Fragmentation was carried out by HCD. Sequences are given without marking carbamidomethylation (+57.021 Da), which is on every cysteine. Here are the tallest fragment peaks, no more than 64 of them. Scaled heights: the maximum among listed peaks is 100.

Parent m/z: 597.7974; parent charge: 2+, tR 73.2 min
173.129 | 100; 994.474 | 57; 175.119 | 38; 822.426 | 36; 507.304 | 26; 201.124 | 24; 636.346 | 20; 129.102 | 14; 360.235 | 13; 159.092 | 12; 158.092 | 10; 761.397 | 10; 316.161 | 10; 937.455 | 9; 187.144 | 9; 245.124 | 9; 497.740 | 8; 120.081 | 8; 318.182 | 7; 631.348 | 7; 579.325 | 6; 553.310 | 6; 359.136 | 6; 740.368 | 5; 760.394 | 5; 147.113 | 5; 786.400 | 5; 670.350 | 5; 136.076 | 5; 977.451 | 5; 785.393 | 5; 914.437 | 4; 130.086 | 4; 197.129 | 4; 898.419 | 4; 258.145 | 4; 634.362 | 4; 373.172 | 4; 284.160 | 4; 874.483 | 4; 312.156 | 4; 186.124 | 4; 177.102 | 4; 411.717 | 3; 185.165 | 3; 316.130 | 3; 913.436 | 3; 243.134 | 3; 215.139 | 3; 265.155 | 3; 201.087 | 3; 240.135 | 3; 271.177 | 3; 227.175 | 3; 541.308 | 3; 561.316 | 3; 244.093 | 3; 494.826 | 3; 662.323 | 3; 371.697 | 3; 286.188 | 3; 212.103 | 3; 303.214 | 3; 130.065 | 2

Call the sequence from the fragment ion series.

The 2+ precursor at m/z 597.7974 corresponds to a neutral mass of 1193.580 Da.

Series: y; read from: C-terminus; start: water plus a proton (19.018):
y1 175.119: +156.101 = R
y2 303.214: +128.095 = K
y3 360.235: +57.021 = G
y4 507.304: +147.069 = F
y5 636.346: +129.042 = E
y6 822.426: +186.080 = W
y7 937.455: +115.029 = D
y8 994.474: +57.019 = G
Gap between the last y ion and the whole peptide (MH+): 200.11 = a gap that may be L/I + S, or T + V (this step gives no order)

b ladder, starting at 1.007 for a proton, read from the N-terminus:
b2 201.124: +200.117 = a gap that may be L/I + S, or T + V (this step gives no order)
b3 258.145: +57.021 = G
b4 373.172: +115.027 = D

These steps get as far as [gap 200.117]GDWEFGKR, leaving the gaps open.

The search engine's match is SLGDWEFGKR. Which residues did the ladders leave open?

Gap 200.117 -> SL (200.116)
Its calculated mass is 1193.583 Da, and the precursor gives 1193.580.

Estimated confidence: confident, 99%
Explained peaks:
a2: 173.13
y8: 994.47
y1: 175.12
y6: 822.43
y4: 507.30
b2: 201.12
y5: 636.35
y3: 360.24
imm W: 159.09
y1-NH3: 158.09
y7: 937.46
y8++: 497.74
imm F: 120.08
internal GDW: 359.14
y8-NH3: 977.45
b3: 258.15
b4: 373.17
internal GK: 186.12
y6++: 411.72
internal WE: 316.13
b3-H2O: 240.14
y2-NH3: 286.19
y2: 303.21